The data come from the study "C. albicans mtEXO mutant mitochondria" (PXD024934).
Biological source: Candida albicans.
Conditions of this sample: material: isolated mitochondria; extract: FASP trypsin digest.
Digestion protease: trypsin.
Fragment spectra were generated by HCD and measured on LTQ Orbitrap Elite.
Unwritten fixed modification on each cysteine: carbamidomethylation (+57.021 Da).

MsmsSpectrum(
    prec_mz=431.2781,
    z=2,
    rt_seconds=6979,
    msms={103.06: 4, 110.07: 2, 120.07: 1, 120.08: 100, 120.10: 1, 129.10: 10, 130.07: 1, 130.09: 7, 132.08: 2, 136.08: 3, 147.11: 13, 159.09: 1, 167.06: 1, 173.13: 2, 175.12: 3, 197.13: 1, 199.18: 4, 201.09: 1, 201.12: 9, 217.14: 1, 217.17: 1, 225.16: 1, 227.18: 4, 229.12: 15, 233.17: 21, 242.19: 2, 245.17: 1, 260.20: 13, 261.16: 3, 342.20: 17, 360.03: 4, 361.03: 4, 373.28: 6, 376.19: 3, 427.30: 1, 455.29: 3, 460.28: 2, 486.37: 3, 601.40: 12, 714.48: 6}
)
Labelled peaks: y1 +K = 147.11, y2 +L = 260.20, y3 +L = 373.28, y4 +I = 486.37, y5 +D = 601.40, y6 +L = 714.48, b2 +FL = 261.16, b3 +D = 376.19, y1-H2O = 129.10, y1-NH3 = 130.09, y2-H2O = 242.19, a2 = 233.17, internal IL-CO = 199.18, internal LD-CO = 201.12, internal IL = 227.18, internal LD = 229.12, internal LDI = 342.20, internal LDIL = 455.29, imm F = 120.08
Rank 1: FLDILLK (very strong, 99%)
PTMs: none; Theoretical neutral mass: 860.5371 Da; Mass error: +5.2 ppm; Intensity explained: 86%; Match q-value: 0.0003; From protein: AB hydrolase-1 domain-containing protein (CAALFM_C200740CA, Q5AD17); Location: 279-285; Observed mass: 860.542 Da